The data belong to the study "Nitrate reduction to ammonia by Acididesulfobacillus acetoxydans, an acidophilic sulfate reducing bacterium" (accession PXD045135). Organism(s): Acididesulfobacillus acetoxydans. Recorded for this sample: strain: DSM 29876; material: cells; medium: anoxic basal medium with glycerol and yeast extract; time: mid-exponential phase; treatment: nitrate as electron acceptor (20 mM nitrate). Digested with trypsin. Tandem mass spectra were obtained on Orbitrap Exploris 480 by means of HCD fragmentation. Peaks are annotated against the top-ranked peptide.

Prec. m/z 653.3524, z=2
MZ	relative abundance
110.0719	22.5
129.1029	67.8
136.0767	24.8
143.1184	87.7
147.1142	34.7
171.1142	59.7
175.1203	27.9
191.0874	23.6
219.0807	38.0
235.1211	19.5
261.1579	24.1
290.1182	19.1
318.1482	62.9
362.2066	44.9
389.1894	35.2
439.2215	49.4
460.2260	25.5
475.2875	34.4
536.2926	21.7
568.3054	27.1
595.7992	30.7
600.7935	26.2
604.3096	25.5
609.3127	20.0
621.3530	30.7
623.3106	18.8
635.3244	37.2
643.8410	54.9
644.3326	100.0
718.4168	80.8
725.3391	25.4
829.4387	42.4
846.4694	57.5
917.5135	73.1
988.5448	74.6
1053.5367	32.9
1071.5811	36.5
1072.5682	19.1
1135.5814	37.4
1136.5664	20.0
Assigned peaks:
- y1 +K, 147.11
- y2 +N, 261.16
- y3 +T, 362.21
- y4 +L, 475.29
- y7 +GSV, 718.42
- y8 +Q, 846.47
- y9 +A, 917.51
- y10 +A, 988.54
- y11 +M[+15.9949], 1135.58
- y11^2+, 568.31
- b2 +AV, 171.11
- b3 +M[+15.9949], 318.15
- b4 +A, 389.19
- b5 +A, 460.23
- y1-18, 129.10
- y8-17, 829.44
- y11-64, 1071.58
- y12-17^2+, 609.31
- a2, 143.12
- parent-64^2+, 621.35
- internal M[+15.9949]A-28, 191.09
- internal M[+15.9949]A, 219.08
- internal M[+15.9949]AA, 290.12
Assignment: AVM[+15.9949]AAQGSVLTNK
Chance of being right: 99%
Modified residues: oxidation on M3 | Elemental formula: C54H96N16O19S | Monoisotopic mass: 1304.6758 Da | Precursor mass error: +11.0 ppm | Share of listed intensity explained: 65% | Bonds covered: 9 of 12 | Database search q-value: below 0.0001 | Protein: Serine hydroxymethyltransferase (glyA, A0A8S0W6D0) | Protein positions: 42-54 | Organism: Acididesulfobacillus acetoxydans | Neutral mass: 1304.690 Da | Order not shown by the fragments: A1-V2, G7-V9